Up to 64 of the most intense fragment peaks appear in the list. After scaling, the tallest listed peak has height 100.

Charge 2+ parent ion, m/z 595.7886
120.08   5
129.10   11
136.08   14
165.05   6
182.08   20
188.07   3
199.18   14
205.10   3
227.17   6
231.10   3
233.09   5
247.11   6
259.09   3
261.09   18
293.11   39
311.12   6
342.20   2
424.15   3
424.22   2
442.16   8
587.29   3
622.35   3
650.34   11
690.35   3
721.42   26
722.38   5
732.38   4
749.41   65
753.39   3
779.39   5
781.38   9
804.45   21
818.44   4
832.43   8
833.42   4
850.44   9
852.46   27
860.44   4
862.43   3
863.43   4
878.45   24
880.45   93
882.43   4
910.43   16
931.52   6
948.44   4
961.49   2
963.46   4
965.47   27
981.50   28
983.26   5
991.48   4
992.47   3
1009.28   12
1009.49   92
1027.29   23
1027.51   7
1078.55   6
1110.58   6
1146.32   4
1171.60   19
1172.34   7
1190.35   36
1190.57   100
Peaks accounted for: 120.08 is imm(F); 136.08 is imm(Y); 182.08 is y1; 233.09 is internal ME-CO; 261.09 is internal ME; 293.11 is y2-H2O; 311.12 is y2; 424.15 is y3-H2O; 442.16 is y3; 622.35 is a5; 650.34 is b5; 721.42 is a6; 732.38 is b6-NH3; 749.41 is b6; 852.46 is a7; 862.43 is b7-H2O; 863.43 is b7-NH3; 880.45 is b7; 981.50 is a8; 991.48 is b8-H2O; 992.47 is b8-NH3; 1009.49 is b8; 1190.57 is parent
Possible sequences:
* KRMSFVMEY	99%
Chemical formula: C53H83N13O14S2; Theoretical neutral mass: 1189.5624 Da; Share of listed intensity explained: 63%; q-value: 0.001; Protein match: Histone-lysine N-methyltransferase SUV39H2 (SUV39H2, Q9H5I1); Species: Homo sapiens; Stretches of unproven order: K1-F5
Probable second peptide in the scan: LLDQGQLNKY, charge 2, m/z 596.32; its peaks: 227.17 is b2; 342.20 is b3; 424.22 is y3; 722.38 is y6; 850.44 is y7; 965.47 is y8; 1078.55 is y9

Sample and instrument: In terms of species, the sample is from Homo sapiens. Conditions of this sample: strain: C8166; material: T cell line cells; treatment: uninfected; extract: HLA class I-bound peptides (W6/32 immunoprecipitation). The spectra come from peptides that were not subjected to protease digestion. Mass spectrometer: Orbitrap Fusion Lumos.